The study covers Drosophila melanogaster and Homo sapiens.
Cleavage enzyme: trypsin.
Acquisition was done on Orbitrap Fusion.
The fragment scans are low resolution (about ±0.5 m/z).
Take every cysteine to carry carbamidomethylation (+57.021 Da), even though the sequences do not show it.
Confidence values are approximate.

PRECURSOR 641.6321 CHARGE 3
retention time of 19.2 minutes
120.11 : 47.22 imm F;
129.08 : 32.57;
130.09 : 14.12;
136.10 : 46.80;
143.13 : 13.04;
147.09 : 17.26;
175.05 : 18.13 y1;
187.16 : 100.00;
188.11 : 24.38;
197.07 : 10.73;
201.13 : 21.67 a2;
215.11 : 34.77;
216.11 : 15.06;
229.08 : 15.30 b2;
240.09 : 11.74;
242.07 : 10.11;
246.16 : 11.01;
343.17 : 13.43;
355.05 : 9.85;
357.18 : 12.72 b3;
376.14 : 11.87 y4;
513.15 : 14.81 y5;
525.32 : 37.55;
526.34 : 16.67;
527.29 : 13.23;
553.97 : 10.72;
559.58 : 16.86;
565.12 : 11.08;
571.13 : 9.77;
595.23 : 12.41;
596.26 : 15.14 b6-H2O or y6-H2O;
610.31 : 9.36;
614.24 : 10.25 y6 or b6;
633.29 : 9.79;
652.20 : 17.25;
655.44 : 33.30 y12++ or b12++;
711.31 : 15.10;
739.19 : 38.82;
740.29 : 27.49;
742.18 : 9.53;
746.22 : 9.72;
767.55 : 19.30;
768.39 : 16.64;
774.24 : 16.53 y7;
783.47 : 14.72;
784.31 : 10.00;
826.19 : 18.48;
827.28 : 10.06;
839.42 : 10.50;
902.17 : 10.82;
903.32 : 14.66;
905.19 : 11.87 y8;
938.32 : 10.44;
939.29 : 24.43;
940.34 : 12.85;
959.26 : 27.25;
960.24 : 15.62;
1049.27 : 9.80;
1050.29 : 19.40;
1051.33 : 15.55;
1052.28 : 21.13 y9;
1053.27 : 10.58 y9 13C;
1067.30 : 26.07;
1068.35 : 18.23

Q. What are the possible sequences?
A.
1) VEQSGLGTVFMCTHGGSR (99%)

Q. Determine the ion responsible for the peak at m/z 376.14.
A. That's y4 at m/z 376.14, in other words the last 4 residues (GGSR), charge 1+.

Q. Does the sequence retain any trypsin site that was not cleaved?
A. No missed sites.

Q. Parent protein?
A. E3 ubiquitin-protein ligase Hakai (Hakai, M9PBE2, Drosophila melanogaster), residues 223 to 240.